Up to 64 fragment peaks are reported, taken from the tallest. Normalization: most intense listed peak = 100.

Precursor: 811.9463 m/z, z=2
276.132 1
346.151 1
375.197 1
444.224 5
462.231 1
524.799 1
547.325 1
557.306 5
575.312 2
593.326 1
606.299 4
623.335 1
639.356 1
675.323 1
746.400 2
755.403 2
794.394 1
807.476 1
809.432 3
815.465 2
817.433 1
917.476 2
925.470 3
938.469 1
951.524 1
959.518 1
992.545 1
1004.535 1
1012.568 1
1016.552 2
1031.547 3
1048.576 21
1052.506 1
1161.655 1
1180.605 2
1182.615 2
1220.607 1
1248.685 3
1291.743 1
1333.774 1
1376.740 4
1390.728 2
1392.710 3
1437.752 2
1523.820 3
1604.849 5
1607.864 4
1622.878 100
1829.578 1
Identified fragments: {"951.524": "y8", "1048.576": "y9 +P", "524.799": "y9++", "1161.655": "y10 +L", "1248.685": "y11 +S", "1376.740": "y12 +Q", "1523.820": "y13 +F", "375.197": "b3 +VFQ", "462.231": "b4 +S", "575.312": "b5 +L", "809.432": "b7 +PH", "938.469": "b8 +E", "1052.506": "b9 +N", "1180.605": "b10 +K", "1390.728": "b12 +PL", "746.400": "b13++ +T", "1031.547": "y9-NH3", "444.224": "b4-H2O", "557.306": "b5-H2O", "1622.878": "precursor", "606.299": "int(PHENK)"}
Candidate peptides: {"VFQSLPHENKPLTL": "high, 99%"}
PTMs: none
Elemental formula: C75H119N19O21
Error: -2.9 ppm
Share of listed intensity explained: 78%
Backbone bonds with an ion: 12 of 13
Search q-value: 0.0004
Protein's organism: Homo sapiens
Order taken from the database: P11-L12

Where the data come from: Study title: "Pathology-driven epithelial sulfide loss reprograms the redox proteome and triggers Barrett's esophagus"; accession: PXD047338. In terms of species, the sample is from Homo sapiens. Biopsies lysed in HEN buffer with NBF-Cl; persulfidated proteins enriched (dimedone-based switch) or total proteome after methanol/chloroform precipitation; trypsin digestion, HLB desalting; nanoLC C18 gradient, timsTOF Pro 2 PASEF DDA; PEAKS Online. The sample: material: esophageal biopsy. The enzyme used for digestion was trypsin. Which instrument? timsTOF Pro 2.